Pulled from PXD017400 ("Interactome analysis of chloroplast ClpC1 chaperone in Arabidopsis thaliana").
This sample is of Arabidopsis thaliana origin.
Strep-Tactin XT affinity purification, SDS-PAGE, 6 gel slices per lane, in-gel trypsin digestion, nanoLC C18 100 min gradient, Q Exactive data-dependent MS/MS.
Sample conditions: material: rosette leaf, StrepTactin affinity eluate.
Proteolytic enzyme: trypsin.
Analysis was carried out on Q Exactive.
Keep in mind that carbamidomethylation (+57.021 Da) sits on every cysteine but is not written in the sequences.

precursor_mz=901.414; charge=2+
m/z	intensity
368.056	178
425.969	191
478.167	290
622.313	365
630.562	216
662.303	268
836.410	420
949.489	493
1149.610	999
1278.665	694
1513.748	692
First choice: ECSFESLLDVFWNR
P(correct): 90%
Alternatives: none
Mods: only the fixed ones
Elemental formula: C81H116N20O25S
Observed mass: 1800.813 Da
Residues whose order the peaks leave open: E1-F4, S6-L7, D9-V10, F11-R14
Peak identities: y4 (622.313), y6 (836.410), y7 (949.489), y9 (1149.610), y10 (1278.665)